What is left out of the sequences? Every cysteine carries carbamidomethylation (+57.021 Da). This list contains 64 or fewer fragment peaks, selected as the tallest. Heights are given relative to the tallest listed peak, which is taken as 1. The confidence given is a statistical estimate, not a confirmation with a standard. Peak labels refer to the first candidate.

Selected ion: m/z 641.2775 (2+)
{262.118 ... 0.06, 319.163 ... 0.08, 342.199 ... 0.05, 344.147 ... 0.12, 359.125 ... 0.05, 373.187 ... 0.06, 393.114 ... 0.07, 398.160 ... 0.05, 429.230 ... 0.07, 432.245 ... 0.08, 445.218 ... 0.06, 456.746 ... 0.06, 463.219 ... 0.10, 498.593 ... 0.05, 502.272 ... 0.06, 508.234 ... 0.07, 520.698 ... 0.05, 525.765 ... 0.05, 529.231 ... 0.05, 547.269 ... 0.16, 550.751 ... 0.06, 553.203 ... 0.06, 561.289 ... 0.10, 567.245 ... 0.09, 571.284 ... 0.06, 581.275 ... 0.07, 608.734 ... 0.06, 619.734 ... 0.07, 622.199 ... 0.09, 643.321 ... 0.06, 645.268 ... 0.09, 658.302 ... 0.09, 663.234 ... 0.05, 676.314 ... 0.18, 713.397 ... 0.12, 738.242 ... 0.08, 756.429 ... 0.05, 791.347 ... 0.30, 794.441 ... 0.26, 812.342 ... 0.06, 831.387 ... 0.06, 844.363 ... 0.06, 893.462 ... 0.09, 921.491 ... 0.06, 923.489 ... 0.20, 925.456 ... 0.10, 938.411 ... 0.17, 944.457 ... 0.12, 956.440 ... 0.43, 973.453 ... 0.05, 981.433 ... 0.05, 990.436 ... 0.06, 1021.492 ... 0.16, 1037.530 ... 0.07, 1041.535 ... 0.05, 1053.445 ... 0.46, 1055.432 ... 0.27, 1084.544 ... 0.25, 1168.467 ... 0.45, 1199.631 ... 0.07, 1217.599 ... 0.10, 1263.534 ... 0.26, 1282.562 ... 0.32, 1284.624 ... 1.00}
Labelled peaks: y9 (1053.445), y10 (1168.467), y7 (791.347), y6 (676.314), y8 (938.411), y5 (547.269), b3 (344.147), y6-18 (658.302), y3 (319.163), y4 (432.245)
Top candidate: IDDFDEDLDGK - confident, 99%
Modifications: none | Share of listed intensity explained: 25% | Bond coverage: 8 of 10 | Source protein: TIGR03643 family protein (BKM63_12705, A0A1J7BS08) | Organism: Flavobacterium johnsoniae | Neutral mass: 1280.540 Da | Order not fixed by the main ion series: D9-K11

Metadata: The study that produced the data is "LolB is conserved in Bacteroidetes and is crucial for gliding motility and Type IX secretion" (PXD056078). Organism(s): Flavobacterium johnsoniae. The digesting enzyme was trypsin. MS/MS acquired on timsTOF Pro.